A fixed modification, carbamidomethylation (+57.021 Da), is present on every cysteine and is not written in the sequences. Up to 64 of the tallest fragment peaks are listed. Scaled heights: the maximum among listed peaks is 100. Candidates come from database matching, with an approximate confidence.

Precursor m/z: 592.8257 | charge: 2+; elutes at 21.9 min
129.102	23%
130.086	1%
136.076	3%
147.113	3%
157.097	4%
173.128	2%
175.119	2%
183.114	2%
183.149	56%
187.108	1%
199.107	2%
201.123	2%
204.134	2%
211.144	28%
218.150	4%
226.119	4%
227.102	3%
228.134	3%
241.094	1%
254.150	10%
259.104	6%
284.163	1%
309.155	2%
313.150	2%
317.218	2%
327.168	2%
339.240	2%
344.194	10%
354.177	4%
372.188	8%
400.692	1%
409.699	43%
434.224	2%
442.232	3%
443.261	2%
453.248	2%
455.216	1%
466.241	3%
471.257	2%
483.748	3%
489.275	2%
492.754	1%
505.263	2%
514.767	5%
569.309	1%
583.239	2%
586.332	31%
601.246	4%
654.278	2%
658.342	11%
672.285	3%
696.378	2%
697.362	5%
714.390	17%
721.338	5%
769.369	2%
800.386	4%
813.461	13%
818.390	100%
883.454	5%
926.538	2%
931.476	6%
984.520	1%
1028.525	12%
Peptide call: SGGGLVQPGGSLR, 0.99
Elemental formula: C49H85N17O17
Calculated mass: 1183.6309 Da
Error: +5.0 ppm
Explained intensity: 22%
Backbone bonds with an ion: 6 of 12
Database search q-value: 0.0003
Precursor neutral mass: 1183.637 Da
Termini: one end was not made by the enzyme
Stretches of unproven order: S1-G4, G9-L12
Peak annotations:
* 175.12 = y1+
* 489.28 = y5+
* 586.33 = y6+
* 714.39 = y7+
* 813.46 = y8+
* 926.54 = y9+
* 259.10 = b4+
* 372.19 = b5+
* 471.26 = b6+
* 569.31 = y6-NH3+
* 697.36 = y7-NH3+
* 241.09 = b4-H2O+
* 354.18 = b5-H2O+
* 453.25 = b6-H2O+
* 344.19 = a5+
* 443.26 = a6+

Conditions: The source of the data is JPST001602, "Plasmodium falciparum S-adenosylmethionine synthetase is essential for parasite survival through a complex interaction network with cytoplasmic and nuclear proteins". Sample conditions: organism: Plasmodium falciparum; strain: NF54; extract: streptavidin pull-down of biotinylated proteins; method: nanoLC-MS/MS Orbitrap Exploris 480 DDA positive mode. Digestion enzyme: trypsin. Peptides were fragmented with HCD.